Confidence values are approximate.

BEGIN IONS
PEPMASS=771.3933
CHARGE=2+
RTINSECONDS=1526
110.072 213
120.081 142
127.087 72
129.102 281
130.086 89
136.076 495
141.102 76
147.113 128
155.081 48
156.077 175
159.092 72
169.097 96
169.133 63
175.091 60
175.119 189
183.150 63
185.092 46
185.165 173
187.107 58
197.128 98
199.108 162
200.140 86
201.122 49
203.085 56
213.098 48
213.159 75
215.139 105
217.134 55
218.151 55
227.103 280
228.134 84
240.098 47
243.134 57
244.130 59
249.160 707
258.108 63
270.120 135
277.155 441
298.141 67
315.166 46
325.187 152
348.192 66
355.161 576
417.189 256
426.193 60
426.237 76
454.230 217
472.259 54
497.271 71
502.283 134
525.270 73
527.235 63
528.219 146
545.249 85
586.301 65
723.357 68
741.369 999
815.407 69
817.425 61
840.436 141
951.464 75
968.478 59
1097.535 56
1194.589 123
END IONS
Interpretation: YIAPEQVPVQFGGH (confidence 0.99)
Modifications: none
Molecular formula: C72H104N18O20
Explained intensity: 72%
Bond coverage: 10 of 13
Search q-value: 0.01
Neutral mass: 1540.772 Da
Peptide ends: one end was not made by the enzyme
Peak assignments:
| m/z | ion |
|---|---|
| 110.072 | imm. H |
| 120.081 | imm. F |
| 136.076 | imm. Y |
| 141.102 | internal AP-CO |
| 156.077 | y1 |
| 169.097 | internal AP |
| 169.133 | internal VP-CO |
| 197.128 | internal VP |
| 199.108 | internal PE-CO |
| 200.140 | internal QV-CO |
| 213.098 | y2 |
| 227.103 | internal PE |
| 228.134 | internal QV |
| 240.098 | internal EQ-H2O |
| 249.160 | a2 |
| 258.108 | internal EQ |
| 270.120 | y3 |
| 277.155 | b2 |
| 298.141 | internal APE |
| 325.187 | internal QVP |
| 348.192 | b3 |
| 355.161 | internal PEQ |
| 417.189 | y4 |
| 454.230 | internal PEQV |
| 472.259 | internal PVQF |
| 528.219 | y5-NH3 |
| 545.249 | y5 |
| 586.301 | internal PVQFGG |
| 741.369 | y7 |
| 840.436 | y8 |
| 951.464 | y9-NH3 |
| 1097.535 | y10 |
| 1194.589 | y11 |

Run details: Peptides were generated by digestion with trypsin. For these measurements the instrument was Q Exactive.